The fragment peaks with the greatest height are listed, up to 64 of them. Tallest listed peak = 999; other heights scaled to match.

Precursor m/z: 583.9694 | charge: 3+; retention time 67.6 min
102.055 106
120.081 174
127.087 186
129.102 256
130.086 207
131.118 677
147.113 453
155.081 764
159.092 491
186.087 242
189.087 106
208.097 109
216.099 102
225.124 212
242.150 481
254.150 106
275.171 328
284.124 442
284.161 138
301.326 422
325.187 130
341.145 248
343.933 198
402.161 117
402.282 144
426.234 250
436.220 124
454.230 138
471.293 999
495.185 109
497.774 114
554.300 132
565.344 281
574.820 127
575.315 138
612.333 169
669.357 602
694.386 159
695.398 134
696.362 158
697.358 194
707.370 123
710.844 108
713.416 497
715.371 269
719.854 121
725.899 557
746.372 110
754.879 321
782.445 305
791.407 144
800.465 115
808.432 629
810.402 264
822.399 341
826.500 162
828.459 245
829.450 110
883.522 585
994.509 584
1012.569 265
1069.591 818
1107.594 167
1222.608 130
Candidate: LQANTDLWNEYRVK - 99%
Calculated mass: 1748.8846 Da
Precursor error: +1.0 ppm
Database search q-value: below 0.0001
Residues whose order the peaks leave open: L1-Q2, A3-D6, R12-V13
Assignments: immonium E at 102.055 | y1-H2O at 129.102 | y1-NH3 at 130.086 | y1 at 147.113 | immonium W at 159.092 | b2-NH3 at 225.124 | b2 at 242.150 | internal-ANTD at 402.161 | y3 at 402.282 | y8^2 at 554.300 | y4 at 565.344 | y5 at 694.386 | y11-NH3^2 at 710.844 | y12^2 at 754.879 | y6-NH3 at 791.407 | y6 at 808.432 | y7 at 994.509 | y8 at 1107.594

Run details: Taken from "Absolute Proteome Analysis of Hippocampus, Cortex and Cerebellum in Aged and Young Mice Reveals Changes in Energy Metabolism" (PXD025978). The sample originates from Mus musculus. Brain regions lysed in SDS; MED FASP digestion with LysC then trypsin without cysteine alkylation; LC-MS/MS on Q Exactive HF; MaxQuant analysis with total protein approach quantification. Sample conditions: strain: C57BL/10J; extract: SDS lysate, MED FASP LysC and trypsin digest. For digestion, trypsin was used. Spectra were acquired by HCD fragmentation; the instrument was Q Exactive HF.